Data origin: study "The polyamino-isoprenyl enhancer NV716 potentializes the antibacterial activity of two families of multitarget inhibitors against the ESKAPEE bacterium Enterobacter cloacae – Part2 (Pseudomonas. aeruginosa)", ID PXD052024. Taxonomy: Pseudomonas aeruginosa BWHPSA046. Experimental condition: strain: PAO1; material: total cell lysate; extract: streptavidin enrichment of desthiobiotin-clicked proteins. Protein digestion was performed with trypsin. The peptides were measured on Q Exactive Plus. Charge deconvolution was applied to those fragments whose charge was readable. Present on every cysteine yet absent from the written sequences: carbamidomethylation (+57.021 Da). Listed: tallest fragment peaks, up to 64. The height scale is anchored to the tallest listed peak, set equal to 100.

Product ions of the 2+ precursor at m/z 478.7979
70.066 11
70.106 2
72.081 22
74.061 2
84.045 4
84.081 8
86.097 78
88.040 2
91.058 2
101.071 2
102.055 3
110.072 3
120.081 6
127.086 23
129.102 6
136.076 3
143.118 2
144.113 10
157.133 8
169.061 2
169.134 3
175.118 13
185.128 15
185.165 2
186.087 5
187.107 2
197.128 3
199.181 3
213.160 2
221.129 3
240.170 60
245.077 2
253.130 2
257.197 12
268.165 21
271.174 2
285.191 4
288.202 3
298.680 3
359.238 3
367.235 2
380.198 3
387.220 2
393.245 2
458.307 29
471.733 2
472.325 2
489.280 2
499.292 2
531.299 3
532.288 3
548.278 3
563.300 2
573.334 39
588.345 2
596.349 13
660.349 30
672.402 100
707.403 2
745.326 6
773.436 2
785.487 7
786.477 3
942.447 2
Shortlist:
#1 K[+43.0058]IVDGLIR, 90%
PTMs: carbamylation on K1
Elemental formula: C42H77N13O12
Theoretical neutral mass: 955.5815 Da
Share of listed intensity explained: 56%
Cleavages seen: 6 of 7
Protein: Uroporphyrinogen decarboxylase (hemE, P95458)
Protein's organism: Pseudomonas aeruginosa
Measured neutral mass: 955.581 Da
Order taken from the database: G5-L6
Fragment ions: 672.402 (y6); 86.097 (Imm-L/I); 573.334 (y5); 458.307 (y4); 72.081 (Imm-V); 268.165 (b2-NH3); 175.118 (y1); 257.197 (a2); 144.113 (a1); 785.487 (y7); 285.191 (b2); 288.202 (y2); 185.165 (int. IV-CO); 271.174 (y2-NH3); 213.160 (int. IV); 393.245 (y7^2+); 367.235 (b3-NH3); 88.040 (Imm-D)